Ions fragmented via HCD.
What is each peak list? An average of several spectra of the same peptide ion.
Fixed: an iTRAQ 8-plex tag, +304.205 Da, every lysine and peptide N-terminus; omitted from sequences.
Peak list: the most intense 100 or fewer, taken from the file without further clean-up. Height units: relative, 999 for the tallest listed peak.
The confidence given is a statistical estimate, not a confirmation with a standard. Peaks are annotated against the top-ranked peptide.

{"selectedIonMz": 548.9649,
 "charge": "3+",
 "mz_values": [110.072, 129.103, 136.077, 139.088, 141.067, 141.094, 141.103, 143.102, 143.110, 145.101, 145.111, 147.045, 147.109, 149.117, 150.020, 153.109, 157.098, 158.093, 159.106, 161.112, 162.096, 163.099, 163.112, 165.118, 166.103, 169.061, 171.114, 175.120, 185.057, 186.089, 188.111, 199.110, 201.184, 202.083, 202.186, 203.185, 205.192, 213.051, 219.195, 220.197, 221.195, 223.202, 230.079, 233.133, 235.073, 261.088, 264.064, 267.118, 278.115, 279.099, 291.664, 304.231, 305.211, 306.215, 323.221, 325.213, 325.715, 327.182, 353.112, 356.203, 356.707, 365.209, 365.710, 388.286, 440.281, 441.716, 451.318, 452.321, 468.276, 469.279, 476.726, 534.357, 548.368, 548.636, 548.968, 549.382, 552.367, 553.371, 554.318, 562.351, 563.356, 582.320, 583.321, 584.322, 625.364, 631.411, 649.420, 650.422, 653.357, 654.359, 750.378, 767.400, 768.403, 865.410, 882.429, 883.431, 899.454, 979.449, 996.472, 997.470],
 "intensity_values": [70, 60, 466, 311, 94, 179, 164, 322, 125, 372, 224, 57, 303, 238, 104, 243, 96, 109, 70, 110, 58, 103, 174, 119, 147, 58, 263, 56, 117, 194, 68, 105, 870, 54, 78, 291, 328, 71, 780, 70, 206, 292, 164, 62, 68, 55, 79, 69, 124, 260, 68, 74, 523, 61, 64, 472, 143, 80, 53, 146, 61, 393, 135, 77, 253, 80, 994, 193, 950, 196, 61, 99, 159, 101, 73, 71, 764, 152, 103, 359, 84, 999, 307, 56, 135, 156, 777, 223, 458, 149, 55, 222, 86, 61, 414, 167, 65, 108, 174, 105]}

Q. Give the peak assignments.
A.
mz,ion
451.318,y1 +K
552.367,y2 +T
649.420,y3 +P
325.213,y3^2+
468.276,b1 +Y
582.320,b2 +N
653.357,b3 +A
767.400,b4 +N
882.429,b5 +D
996.472,b6 +N
534.357,y2-18
631.411,y3-18
750.378,b4-17
979.449,b6-17
440.281,a1
625.364,a3
548.968,parent^3+
158.093,internal NA-28
171.114,internal PT-28
186.089,internal NA
199.110,internal PT
202.083,internal ND-28
230.079,internal ND
136.077,imm Y
305.211,whole tag
306.215,whole tag 13C
325.715,y3^2+ 13C
452.321,y1 13C
469.279,b1 13C
553.371,y2 13C
583.321,b2 13C
584.322,b2 13C2
650.422,y3 13C
654.359,b3 13C
768.403,b4 13C
883.431,b5 13C
997.470,b6 13C

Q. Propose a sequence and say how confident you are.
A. YNANDNPTK
Posterior probability: 0.99

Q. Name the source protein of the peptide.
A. Bifunctional aldehyde-alcohol dehydrogenase AdhE (adhE, P0A9Q7), residues 751 to 759.

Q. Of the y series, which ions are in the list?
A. y1, y2 and y3.